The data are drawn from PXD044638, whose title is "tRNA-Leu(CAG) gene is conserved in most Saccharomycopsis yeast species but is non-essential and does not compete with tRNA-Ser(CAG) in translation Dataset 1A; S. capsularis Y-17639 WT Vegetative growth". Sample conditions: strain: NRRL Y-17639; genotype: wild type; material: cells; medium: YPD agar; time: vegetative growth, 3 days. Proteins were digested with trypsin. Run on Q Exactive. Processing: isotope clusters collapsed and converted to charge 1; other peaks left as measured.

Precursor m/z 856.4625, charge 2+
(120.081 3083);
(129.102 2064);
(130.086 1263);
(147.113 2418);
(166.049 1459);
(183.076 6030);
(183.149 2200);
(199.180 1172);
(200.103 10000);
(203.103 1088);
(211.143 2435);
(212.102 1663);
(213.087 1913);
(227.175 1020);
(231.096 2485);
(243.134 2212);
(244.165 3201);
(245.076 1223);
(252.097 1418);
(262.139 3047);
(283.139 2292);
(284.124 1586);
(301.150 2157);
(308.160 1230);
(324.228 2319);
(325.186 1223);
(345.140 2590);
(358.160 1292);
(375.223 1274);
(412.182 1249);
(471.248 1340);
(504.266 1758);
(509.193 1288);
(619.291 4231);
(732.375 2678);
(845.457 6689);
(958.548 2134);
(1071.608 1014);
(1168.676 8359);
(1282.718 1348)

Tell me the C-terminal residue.
Residue: lysine (K).

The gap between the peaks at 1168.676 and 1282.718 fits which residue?
The observed gap, 114.042, agrees with the residue mass of asparagine (N), 114.043.

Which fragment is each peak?
- y1 +K, 147.113
- y2 +D, 262.139
- y3 +I, 375.223
- y4 +E, 504.266
- y5 +D, 619.291
- y6 +I, 732.375
- y7 +L, 845.457
- y8 +I, 958.548
- y10 +PL, 1168.676
- y11 +N, 1282.718
- b3 +TQA, 301.150
- y1-H2O, 129.102
- y1-NH3, 130.086
- b2-H2O, 212.102
- b2-NH3, 213.087
- b3-H2O, 283.139
- b3-NH3, 284.124
- b4-H2O, 412.182
- int(PL-CO), 183.149
- int(LI-CO), 199.180
- int(QA), 200.103
- int(PL), 211.143
- int(LI), 227.175
- int(EI), 243.134
- int(DE), 245.076
- int(PLI), 324.228
- int(NPL), 325.186
- int(IDE), 358.160

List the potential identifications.
TQAENPLILIDEIDK (99%)